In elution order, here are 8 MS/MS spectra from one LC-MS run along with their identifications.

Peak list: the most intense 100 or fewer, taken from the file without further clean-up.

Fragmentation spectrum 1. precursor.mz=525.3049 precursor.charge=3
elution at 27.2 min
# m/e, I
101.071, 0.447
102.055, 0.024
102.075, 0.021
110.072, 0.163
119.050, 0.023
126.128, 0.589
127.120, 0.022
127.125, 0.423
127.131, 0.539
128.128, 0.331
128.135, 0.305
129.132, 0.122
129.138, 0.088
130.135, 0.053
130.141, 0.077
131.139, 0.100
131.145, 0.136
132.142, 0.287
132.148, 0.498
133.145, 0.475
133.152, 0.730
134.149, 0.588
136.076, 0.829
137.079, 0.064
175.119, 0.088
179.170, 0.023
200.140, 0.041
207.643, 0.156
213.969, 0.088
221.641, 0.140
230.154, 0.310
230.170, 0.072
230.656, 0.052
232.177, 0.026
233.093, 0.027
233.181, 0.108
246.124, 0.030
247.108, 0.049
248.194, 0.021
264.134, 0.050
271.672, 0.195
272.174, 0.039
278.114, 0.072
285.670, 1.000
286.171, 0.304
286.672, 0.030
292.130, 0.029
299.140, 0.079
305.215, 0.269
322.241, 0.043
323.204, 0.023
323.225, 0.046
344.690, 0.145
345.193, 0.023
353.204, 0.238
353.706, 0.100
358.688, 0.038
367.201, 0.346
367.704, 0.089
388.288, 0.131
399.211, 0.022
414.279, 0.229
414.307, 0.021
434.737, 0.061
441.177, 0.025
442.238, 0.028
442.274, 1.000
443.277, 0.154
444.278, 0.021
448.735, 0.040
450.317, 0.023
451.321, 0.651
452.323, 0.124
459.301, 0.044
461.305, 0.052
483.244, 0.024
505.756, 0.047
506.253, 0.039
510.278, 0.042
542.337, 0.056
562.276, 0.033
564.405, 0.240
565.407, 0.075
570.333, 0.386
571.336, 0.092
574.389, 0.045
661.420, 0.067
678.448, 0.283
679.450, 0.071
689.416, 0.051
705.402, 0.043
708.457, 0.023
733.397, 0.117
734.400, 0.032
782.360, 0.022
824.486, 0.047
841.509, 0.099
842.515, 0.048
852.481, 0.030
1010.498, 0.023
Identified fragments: y1 (451.321), y2 (564.405), y3 (678.448), y4 (841.509), b1 (442.274), b1 2+ (221.641), b2 (570.333), b2 2+ (285.670), b3 (733.397), b3 2+ (367.201), b4 2+ (448.735), b5 (1010.498), b5 2+ (505.756), y3-NH3 (661.420), y4-NH3 (824.486), b3-NH3 2+ (358.688), a1 (414.279), a2 (542.337), a3 (705.402), internal-QY-CO (264.134), internal-YN (278.114), internal-QY (292.130), internal-YYN (441.177), imm. Q (101.071), imm. H (110.072), imm. Y (136.076), whole tag (305.215), reporter (126.128), reporter (127.120), reporter (127.125), reporter (127.131), reporter (128.128), reporter (128.135), reporter (129.132), reporter (129.138), reporter (130.135), reporter (130.141), reporter (131.139), reporter (131.145), reporter (132.142), reporter (132.148), reporter (133.145), reporter (133.152), reporter (134.149), imm. Q iso1 (102.075), imm. Y iso1 (137.079), b2 2+ iso1 (286.171), b2 2+ iso2 (286.672), b3 2+ iso1 (367.704), b1 iso1 (443.277), b1 iso2 (444.278), y1 iso1 (452.323), y2 iso1 (565.407), b2 iso1 (571.336), y3 iso1 (679.450), b3 iso1 (734.400), y4 iso1 (842.515)
Best candidate: [TMTpro]-HQYYNLK[TMTpro] (very strong)
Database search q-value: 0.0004
Source protein: General transcription factor IIF subunit 2 (GTF2F2, P13984)

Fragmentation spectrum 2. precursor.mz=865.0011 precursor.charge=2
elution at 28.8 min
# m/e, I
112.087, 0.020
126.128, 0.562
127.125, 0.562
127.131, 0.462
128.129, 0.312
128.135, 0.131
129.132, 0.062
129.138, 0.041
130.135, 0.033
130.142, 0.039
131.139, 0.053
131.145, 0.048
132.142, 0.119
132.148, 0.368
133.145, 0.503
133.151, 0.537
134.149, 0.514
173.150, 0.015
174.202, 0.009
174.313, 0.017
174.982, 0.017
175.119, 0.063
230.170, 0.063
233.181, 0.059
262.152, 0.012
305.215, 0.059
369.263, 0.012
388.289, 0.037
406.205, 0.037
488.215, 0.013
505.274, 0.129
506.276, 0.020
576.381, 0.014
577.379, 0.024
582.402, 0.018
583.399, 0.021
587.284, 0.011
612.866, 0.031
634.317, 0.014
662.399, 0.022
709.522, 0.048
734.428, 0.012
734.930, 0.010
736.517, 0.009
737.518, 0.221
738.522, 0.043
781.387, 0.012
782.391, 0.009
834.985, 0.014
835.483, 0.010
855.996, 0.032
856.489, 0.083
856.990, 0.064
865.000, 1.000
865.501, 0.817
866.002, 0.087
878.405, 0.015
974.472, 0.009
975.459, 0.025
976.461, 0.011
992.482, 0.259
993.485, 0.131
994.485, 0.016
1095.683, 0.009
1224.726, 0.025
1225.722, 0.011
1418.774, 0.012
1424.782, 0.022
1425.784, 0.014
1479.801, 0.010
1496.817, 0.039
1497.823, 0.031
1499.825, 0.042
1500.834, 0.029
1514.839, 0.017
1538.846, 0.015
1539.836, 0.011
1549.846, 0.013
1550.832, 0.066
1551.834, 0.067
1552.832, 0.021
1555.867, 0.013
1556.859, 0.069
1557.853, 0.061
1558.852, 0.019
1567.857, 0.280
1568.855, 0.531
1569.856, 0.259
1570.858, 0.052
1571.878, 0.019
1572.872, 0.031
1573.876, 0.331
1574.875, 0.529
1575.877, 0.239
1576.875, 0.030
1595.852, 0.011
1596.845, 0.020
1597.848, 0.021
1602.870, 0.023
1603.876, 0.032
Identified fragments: y1 (175.119), y2 (262.152), y4 (406.205), y5 (505.274), y6 (634.317), y7 (781.387), y9 (992.482), b1 (737.518), b4 (1095.683), b5 (1224.726), b5 2+ (612.866), b6 2+ (662.399), b8 2+ (734.428), y8-NH3 (878.405), y9-H2O (974.472), y9-NH3 (975.459), a1 (709.522), precursor-H2O 2+ (855.996), precursor-NH3 2+ (856.489), precursor 2+ (865.000), internal-PNFE (488.215), internal-PNFEV (587.284), imm. R-NH3 (112.087), whole tag (305.215), reporter (126.128), reporter (127.125), reporter (127.131), reporter (128.129), reporter (128.135), reporter (129.132), reporter (129.138), reporter (130.135), reporter (130.142), reporter (131.139), reporter (131.145), reporter (132.142), reporter (132.148), reporter (133.145), reporter (133.151), reporter (134.149), y5 iso1 (506.276), b8 2+ iso1 (734.930), b1 iso1 (738.522), y7 iso1 (782.391), precursor-NH3 2+ iso1 (856.990), precursor 2+ iso1 (865.501), precursor 2+ iso2 (866.002), y9-NH3 iso1 (976.461), y9 iso1 (993.485), y9 iso2 (994.485), b5 iso1 (1225.722)
Best candidate: [TMTpro]-K[TMTpro]PNFEVGSSR (very strong)
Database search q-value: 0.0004
Source protein: Anamorsin (CIAPIN1, Q6FI81)

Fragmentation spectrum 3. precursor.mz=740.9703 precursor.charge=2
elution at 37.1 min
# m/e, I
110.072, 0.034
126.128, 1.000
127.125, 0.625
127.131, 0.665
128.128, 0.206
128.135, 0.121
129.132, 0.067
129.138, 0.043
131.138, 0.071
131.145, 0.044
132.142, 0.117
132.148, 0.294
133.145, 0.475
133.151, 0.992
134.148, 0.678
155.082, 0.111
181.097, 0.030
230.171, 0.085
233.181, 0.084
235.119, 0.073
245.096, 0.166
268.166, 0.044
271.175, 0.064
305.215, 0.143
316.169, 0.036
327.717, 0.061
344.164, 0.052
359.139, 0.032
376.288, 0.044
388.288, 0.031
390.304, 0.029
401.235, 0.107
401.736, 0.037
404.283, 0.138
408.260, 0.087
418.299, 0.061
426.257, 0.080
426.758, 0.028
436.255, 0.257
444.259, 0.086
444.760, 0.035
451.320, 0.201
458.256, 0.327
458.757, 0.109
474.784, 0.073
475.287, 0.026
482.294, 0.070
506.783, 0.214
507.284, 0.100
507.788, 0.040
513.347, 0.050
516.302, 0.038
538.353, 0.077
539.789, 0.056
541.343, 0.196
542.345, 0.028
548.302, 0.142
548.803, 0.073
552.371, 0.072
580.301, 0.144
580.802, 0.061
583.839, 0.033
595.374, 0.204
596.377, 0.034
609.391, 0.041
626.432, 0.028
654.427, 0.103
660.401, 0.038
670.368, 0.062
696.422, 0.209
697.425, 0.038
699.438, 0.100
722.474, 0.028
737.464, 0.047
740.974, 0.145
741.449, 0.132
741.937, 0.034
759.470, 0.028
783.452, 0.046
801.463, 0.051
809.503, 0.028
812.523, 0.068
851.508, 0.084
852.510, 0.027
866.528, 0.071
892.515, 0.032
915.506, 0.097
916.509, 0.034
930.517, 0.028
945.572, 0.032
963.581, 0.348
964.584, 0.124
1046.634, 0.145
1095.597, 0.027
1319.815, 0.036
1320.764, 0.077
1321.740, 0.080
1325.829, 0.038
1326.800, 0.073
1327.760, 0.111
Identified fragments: y1 (451.320), y2 (552.371), y3 (609.391), y4 (722.474), b1 (418.299), b4 (660.401), b5 (759.470), a1 (390.304), precursor 2+ (740.974), whole tag (305.215), reporter (126.128), reporter (127.125), reporter (127.131), reporter (128.128), reporter (128.135), reporter (129.132), reporter (129.138), reporter (131.138), reporter (131.145), reporter (132.142), reporter (132.148), reporter (133.145), reporter (133.151), reporter (134.148)
Best candidate: [TMTpro]-LGGQVLGTK[TMTpro] (strong)
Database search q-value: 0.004
Source protein: INO80 complex subunit B (INO80B, Q9C086)

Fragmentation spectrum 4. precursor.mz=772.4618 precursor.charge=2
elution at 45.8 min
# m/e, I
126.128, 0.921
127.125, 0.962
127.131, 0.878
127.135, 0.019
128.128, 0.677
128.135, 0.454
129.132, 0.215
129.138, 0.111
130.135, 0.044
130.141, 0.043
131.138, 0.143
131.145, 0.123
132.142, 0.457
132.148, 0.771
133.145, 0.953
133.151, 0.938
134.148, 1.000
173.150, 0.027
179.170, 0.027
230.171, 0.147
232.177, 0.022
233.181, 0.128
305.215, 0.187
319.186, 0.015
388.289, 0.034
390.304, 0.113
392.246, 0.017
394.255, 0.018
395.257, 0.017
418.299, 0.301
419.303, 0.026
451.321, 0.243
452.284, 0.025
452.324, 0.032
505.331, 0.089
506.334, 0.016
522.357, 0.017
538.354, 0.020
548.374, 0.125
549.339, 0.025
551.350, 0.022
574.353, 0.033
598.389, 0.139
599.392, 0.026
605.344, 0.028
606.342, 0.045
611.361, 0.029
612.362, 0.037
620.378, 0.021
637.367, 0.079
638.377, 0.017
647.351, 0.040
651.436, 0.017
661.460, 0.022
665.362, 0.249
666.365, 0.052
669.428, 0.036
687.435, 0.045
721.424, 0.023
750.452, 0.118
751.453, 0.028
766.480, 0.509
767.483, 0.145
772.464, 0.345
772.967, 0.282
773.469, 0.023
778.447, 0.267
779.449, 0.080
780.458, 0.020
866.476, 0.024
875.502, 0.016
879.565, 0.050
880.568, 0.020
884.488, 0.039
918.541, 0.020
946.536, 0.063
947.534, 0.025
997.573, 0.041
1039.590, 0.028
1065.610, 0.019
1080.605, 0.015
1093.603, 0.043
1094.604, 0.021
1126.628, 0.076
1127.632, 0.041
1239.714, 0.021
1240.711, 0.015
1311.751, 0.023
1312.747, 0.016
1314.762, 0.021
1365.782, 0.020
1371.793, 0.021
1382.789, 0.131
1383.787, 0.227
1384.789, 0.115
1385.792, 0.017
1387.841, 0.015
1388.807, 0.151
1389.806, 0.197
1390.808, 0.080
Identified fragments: y1 (451.321), y2 (598.389), y3 (669.428), y4 (766.480), y5 (879.565), y6 (1039.590), y7 (1126.628), b1 (418.299), b2 (505.331), b3 (665.362), b4 (778.447), b5 (875.502), b6 (946.536), b7 (1093.603), b3-H2O (647.351), a1 (390.304), a3 (637.367), a4 (750.452), a6 (918.541), a7 (1065.610), precursor 2+ (772.464), whole tag (305.215), reporter (126.128), reporter (127.125), reporter (127.131), reporter (127.135), reporter (128.128), reporter (128.135), reporter (129.132), reporter (129.138), reporter (130.135), reporter (130.141), reporter (131.138), reporter (131.145), reporter (132.142), reporter (132.148), reporter (133.145), reporter (133.151), reporter (134.148), b1 iso1 (419.303), y1 iso1 (452.324), b2 iso1 (506.334), y2 iso1 (599.392), b3 iso1 (666.365), a4 iso1 (751.453), y4 iso1 (767.483), precursor 2+ iso1 (772.967), precursor 2+ iso2 (773.469), b4 iso1 (779.449), b4 iso2 (780.458), y5 iso1 (880.568), b6 iso1 (947.534), b7 iso1 (1094.604), y7 iso1 (1127.632)
Best candidate: [TMTpro]-LSC[Carbamidomethyl]LPAFK[TMTpro] (very strong)
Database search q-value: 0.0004
Source protein: Cytoplasmic dynein 1 heavy chain 1 (DYNC1H1, Q14204)

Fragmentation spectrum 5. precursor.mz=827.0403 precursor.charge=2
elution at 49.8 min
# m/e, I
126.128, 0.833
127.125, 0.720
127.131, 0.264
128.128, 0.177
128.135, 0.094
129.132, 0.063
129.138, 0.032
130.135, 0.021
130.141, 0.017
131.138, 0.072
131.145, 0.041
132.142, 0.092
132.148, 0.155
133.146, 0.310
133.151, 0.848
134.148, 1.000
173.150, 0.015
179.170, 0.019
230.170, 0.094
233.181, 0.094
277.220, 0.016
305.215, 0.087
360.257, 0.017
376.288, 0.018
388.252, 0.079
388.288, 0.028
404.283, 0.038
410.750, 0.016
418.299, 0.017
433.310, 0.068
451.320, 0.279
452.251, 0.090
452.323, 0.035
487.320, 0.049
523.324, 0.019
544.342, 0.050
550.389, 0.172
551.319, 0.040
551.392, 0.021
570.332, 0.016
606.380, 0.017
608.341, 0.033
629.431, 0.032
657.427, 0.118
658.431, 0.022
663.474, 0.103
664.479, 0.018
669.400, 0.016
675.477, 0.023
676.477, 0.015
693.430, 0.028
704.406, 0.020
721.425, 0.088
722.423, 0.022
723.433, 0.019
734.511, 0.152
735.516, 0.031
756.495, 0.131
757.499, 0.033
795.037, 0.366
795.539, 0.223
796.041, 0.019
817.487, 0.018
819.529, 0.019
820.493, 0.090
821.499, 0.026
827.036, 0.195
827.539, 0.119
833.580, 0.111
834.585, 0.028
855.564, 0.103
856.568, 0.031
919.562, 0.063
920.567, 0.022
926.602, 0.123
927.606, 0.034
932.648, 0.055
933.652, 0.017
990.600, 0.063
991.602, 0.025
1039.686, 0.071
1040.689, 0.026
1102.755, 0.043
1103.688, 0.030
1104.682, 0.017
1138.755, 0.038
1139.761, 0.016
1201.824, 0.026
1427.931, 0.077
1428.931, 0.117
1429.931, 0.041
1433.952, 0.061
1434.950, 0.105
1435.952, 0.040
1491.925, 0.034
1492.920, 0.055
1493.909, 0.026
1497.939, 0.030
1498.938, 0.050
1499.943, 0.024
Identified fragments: y1 (451.320), y2 (550.389), y3 (663.474), y4 (734.511), y5 (833.580), y6 (932.648), y8 (1102.755), y9 (1201.824), b1 (452.251), b2 (551.319), b3 (608.341), b4 (721.425), b5 (820.493), b6 (919.562), b7 (990.600), b8 (1103.688), y1-H2O (433.310), b2-CH4SO (487.320), b3-CH4SO (544.342), b4-CH4SO (657.427), b5-CH4SO (756.495), b6-CH4SO (855.564), b7-CH4SO (926.602), b8-CH4SO (1039.686), b9-CH4SO (1138.755), a2 (523.324), a4 (693.430), precursor-CH4SO 2+ (795.037), precursor 2+ (827.036), whole tag (305.215), reporter (126.128), reporter (127.125), reporter (127.131), reporter (128.128), reporter (128.135), reporter (129.132), reporter (129.138), reporter (130.135), reporter (130.141), reporter (131.138), reporter (131.145), reporter (132.142), reporter (132.148), reporter (133.146), reporter (133.151), reporter (134.148), y1 iso1 (452.323), y2 iso1 (551.392), b4-CH4SO iso1 (658.431), y3 iso1 (664.479), b4 iso1 (722.423), b4 iso2 (723.433), y4 iso1 (735.516), b5-CH4SO iso1 (757.499), precursor-CH4SO 2+ iso1 (795.539), precursor-CH4SO 2+ iso2 (796.041), b5 iso1 (821.499), precursor 2+ iso1 (827.539), y5 iso1 (834.585), b6-CH4SO iso1 (856.568), b6 iso1 (920.567), b7-CH4SO iso1 (927.606), y6 iso1 (933.652), b7 iso1 (991.602), b8-CH4SO iso1 (1040.689), b8 iso1 (1104.682), b9-CH4SO iso1 (1139.761)
Best candidate: [TMTpro]-M[Oxidation]VGLVVAIVK[TMTpro] (very strong)
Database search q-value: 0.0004
Source protein: Pseudouridylate synthase 1 homolog (PUS1, Q9Y606)

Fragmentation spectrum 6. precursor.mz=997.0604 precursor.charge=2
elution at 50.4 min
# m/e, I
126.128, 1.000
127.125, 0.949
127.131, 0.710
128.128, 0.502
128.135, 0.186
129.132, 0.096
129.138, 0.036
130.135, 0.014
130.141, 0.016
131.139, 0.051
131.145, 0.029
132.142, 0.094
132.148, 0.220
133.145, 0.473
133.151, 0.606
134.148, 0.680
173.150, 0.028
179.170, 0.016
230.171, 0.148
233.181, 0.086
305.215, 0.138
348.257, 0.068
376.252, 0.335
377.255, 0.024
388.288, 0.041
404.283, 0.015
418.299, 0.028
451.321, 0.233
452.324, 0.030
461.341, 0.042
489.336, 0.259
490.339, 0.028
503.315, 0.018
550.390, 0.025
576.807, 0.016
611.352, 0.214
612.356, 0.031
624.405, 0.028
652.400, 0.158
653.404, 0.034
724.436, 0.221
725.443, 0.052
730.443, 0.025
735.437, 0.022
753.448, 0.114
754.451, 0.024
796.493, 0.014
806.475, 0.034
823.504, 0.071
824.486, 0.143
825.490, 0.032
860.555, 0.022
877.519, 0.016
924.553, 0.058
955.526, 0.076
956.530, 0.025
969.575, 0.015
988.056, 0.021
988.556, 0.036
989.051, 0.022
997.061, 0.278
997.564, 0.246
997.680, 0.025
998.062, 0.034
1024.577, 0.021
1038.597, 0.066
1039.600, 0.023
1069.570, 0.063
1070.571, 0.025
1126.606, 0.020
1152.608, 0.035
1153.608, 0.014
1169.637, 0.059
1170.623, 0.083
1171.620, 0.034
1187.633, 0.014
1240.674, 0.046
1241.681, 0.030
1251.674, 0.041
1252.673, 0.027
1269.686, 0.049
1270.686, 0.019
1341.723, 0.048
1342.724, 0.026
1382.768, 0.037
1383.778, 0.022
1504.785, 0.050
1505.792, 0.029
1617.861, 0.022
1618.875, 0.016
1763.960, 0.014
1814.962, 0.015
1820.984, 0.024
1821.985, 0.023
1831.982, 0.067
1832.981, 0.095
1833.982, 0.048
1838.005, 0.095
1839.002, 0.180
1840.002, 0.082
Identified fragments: y1 (451.321), y2 (611.352), y3 (724.436), y4 (823.504), y5 (924.553), y6 (1038.597), y7 (1169.637), y8 (1240.674), y9 (1341.723), y10 (1504.785), y11 (1617.861), b1 (376.252), b2 (489.336), b3 (652.400), b4 (753.448), b5 (824.486), b6 (955.526), b7 (1069.570), b8 (1170.623), b9 (1269.686), b10 (1382.768), y7-NH3 2+ (576.807), b4-H2O (735.437), b5-H2O (806.475), b8-H2O (1152.608), b9-H2O (1251.674), a1 (348.257), a2 (461.341), a3 (624.405), a5 (796.493), precursor-H2O 2+ (988.056), precursor-NH3 2+ (988.556), precursor 2+ (997.061), whole tag (305.215), reporter (126.128), reporter (127.125), reporter (127.131), reporter (128.128), reporter (128.135), reporter (129.132), reporter (129.138), reporter (130.135), reporter (130.141), reporter (131.139), reporter (131.145), reporter (132.142), reporter (132.148), reporter (133.145), reporter (133.151), reporter (134.148), b1 iso1 (377.255), y1 iso1 (452.324), b2 iso1 (490.339), y2 iso1 (612.356), b3 iso1 (653.404), y3 iso1 (725.443), b4 iso1 (754.451), b5 iso1 (825.490), b6 iso1 (956.530), precursor-NH3 2+ iso1 (989.051), precursor 2+ iso1 (997.564), precursor 2+ iso2 (998.062), y6 iso1 (1039.600), b7 iso1 (1070.571), b8-H2O iso1 (1153.608), b8 iso1 (1171.620), y8 iso1 (1241.681), b9-H2O iso1 (1252.673), b9 iso1 (1270.686), y9 iso1 (1342.724), b10 iso1 (1383.778), y10 iso1 (1505.792), y11 iso1 (1618.875)
Best candidate: [TMTpro]-AIYTAMNTVLC[Carbamidomethyl]K[TMTpro] (very strong)
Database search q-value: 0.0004
Source protein: Acyl-CoA dehydrogenase family member 10 (ACAD10, Q6JQN1)

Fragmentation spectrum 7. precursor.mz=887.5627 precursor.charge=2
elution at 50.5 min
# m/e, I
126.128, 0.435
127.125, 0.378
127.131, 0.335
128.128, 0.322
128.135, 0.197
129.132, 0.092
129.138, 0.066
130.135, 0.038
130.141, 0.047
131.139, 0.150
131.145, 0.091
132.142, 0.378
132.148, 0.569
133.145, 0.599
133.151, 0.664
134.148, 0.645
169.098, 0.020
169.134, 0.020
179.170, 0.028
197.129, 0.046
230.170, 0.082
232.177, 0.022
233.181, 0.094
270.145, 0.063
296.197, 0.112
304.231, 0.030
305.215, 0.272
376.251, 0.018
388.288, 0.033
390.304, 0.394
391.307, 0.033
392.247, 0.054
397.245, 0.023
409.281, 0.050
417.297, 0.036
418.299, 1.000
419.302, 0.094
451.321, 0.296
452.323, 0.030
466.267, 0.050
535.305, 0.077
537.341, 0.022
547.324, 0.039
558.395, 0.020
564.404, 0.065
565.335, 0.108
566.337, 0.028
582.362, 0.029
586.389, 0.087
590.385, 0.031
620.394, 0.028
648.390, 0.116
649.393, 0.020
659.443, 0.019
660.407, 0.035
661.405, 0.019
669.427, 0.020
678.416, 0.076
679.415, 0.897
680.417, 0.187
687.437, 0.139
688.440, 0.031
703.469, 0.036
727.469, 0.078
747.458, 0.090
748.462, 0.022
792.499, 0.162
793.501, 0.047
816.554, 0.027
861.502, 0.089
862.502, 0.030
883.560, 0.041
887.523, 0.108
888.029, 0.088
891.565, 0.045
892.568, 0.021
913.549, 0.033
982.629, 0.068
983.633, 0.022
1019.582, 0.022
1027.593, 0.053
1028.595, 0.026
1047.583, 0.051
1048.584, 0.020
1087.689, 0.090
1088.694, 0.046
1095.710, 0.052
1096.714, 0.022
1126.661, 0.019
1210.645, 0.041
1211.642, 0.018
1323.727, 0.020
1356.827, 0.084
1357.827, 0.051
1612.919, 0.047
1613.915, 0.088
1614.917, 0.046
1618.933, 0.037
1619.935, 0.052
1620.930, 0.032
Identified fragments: y1 (451.321), y2 (582.362), y3 (679.415), y4 (792.499), y5 (891.565), y7 (1087.689), y10 (1356.827), b1 (418.299), b3 (586.389), b4 (687.437), b6 (883.560), b7 (982.629), b8 (1095.710), y2-NH3 (565.335), y3-H2O (661.405), b4-H2O (669.427), a1 (390.304), a3 (558.395), a4 (659.443), internal-PA (169.098), internal-PV-CO (169.134), internal-PV (197.129), internal-PAT (270.145), internal-PVV (296.197), internal-TPVV (397.245), internal-PVVI (409.281), internal-PATPV (466.267), whole tag (305.215), reporter (126.128), reporter (127.125), reporter (127.131), reporter (128.128), reporter (128.135), reporter (129.132), reporter (129.138), reporter (130.135), reporter (130.141), reporter (131.139), reporter (131.145), reporter (132.142), reporter (132.148), reporter (133.145), reporter (133.151), reporter (134.148), a1 iso1 (391.307), b1 iso1 (419.302), y1 iso1 (452.323), y2-NH3 iso1 (566.337), y3 iso1 (680.417), b4 iso1 (688.440), y4 iso1 (793.501), y5 iso1 (892.568), b7 iso1 (983.633), y7 iso1 (1088.694), b8 iso1 (1096.714), y10 iso1 (1357.827)
Best candidate: [TMTpro]-IPATPVVIPMK[TMTpro] (very strong)
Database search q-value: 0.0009
Source protein: Mediator of DNA damage checkpoint protein 1 (MDC1, Q14676)

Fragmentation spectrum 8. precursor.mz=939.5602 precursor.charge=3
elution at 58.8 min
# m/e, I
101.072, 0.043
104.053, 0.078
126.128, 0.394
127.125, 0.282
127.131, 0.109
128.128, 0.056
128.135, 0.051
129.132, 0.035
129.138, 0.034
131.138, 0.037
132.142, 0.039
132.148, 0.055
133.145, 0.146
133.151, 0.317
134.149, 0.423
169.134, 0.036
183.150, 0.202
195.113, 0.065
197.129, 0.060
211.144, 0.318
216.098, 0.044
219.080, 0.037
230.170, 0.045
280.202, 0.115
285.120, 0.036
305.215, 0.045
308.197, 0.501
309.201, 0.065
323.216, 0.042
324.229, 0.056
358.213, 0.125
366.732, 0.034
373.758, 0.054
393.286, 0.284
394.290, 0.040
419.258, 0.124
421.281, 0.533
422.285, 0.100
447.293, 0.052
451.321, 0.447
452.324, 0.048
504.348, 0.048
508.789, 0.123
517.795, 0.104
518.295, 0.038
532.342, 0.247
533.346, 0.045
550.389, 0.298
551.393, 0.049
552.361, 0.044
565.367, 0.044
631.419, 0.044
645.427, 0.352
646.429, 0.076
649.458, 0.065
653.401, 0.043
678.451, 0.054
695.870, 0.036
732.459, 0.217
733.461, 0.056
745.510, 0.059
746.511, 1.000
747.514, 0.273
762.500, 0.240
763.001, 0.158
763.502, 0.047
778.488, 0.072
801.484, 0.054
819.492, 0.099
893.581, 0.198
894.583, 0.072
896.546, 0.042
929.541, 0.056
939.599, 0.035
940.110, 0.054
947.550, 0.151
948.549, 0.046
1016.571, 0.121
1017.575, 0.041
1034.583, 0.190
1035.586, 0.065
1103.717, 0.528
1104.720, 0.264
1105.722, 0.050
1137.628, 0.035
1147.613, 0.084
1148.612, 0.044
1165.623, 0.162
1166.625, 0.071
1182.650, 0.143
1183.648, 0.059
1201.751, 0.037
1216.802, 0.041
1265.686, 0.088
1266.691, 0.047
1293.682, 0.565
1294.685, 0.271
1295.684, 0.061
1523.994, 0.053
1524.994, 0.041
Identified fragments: y1 (451.321), y2 (550.389), y3 (649.458), y4 (746.511), y4 2+ (373.758), y5 (893.581), y5 2+ (447.293), y7 (1103.717), y7 2+ (552.361), y8 (1216.802), y11 (1523.994), y11 2+ (762.500), b1 (419.258), b2 (532.342), b3 (645.427), b4 (732.459), b5 (819.492), b6 (947.550), b7 (1034.583), b8 (1165.623), b9 (1293.682), b5-H2O (801.484), b6-H2O (929.541), b7-H2O (1016.571), b8-H2O (1147.613), a2 (504.348), a8 (1137.628), a9 (1265.686), internal-PV-CO (169.134), internal-PI-CO (183.150), internal-PP (195.113), internal-PV (197.129), internal-PI (211.144), internal-SQ (216.098), internal-SM (219.080), internal-PPI (308.197), internal-PII (324.229), internal-PLF (358.213), internal-PPII (421.281), internal-PPIIPL (631.419), internal-PLFPVV (653.401), imm. Q (101.072), imm. M (104.053), whole tag (305.215), reporter (126.128), reporter (127.125), reporter (127.131), reporter (128.128), reporter (128.135), reporter (129.132), reporter (129.138), reporter (131.138), reporter (132.142), reporter (132.148), reporter (133.145), reporter (133.151), reporter (134.149), internal-PPI iso1 (309.201), internal-PPII iso1 (422.285), y1 iso1 (452.324), b2 iso1 (533.346), y2 iso1 (551.393), b3 iso1 (646.429), b4 iso1 (733.461), y4 iso1 (747.514), y11 2+ iso1 (763.001), y11 2+ iso2 (763.502), y5 iso1 (894.583), b6 iso1 (948.549), b7-H2O iso1 (1017.575), b7 iso1 (1035.586), y7 iso1 (1104.720), y7 iso2 (1105.722), b8-H2O iso1 (1148.612), b8 iso1 (1166.625), a9 iso1 (1266.691), b9 iso1 (1294.685), b9 iso2 (1295.684), y11 iso1 (1524.994)
Best candidate: [TMTpro]-NILSSQSMQPPIIPLFPVVK[TMTpro] (very strong)
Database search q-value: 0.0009
Source protein: Rap guanine nucleotide exchange factor 6 (RAPGEF6, Q8TEU7)

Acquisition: The material is from Homo sapiens. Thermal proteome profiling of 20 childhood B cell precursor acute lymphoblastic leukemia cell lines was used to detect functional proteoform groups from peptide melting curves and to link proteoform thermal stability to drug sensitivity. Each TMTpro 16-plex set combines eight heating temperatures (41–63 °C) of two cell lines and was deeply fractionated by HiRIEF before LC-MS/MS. Conditions of this sample: material: cells; health: childhood B cell precursor acute lymphoblastic leukemia; extract: soluble protein after heat treatment; fraction: 56. Proteins were cut into peptides with trypsin. The instrument in this experiment was Q Exactive HF; ions were fragmented by HCD.